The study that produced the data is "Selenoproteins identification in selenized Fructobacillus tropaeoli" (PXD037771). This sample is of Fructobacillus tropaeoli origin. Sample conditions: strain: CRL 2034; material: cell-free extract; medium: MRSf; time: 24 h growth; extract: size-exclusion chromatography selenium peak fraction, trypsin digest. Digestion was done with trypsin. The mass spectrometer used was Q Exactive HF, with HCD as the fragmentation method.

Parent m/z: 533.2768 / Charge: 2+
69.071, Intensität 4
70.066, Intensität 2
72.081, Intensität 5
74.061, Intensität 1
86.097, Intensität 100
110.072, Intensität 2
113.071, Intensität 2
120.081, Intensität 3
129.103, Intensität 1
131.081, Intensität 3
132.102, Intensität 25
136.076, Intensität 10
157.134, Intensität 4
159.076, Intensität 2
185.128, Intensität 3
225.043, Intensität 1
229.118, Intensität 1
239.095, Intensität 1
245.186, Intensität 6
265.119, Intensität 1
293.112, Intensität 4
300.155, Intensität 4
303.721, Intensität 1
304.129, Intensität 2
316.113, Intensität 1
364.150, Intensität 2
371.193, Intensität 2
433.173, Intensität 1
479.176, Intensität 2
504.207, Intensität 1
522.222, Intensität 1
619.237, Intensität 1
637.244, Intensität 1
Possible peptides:
1. GTYEADIAIL (prob. 99%)
Modifications: none
Formula: C48H76N10O17
Mass error: +0.1 ppm
Share of listed intensity explained: 89%
Measured neutral mass: 1064.539 Da
Order not shown by the fragments: G1-T2, Y3-A5, I7-A8
Matched peaks: 74.061 -> immonium T | 86.097 -> immonium L/I | 131.081 -> a(2) | 132.102 -> y(1) | 136.076 -> immonium Y | 157.134 -> int IA-28 | 159.076 -> b(2) | 185.128 -> int IA | 229.118 -> int DI | 245.186 -> y(2) | 265.119 -> int TY | 293.112 -> int YE | 300.155 -> int ADI | 304.129 -> b(3)-18 | 316.113 -> int EAD | 364.150 -> int YEA | 371.193 -> int ADIA | 433.173 -> b(4)-18 | 479.176 -> int YEAD | 504.207 -> b(5)-18 | 522.222 -> b(5) | 619.237 -> b(6)-18 | 637.244 -> b(6)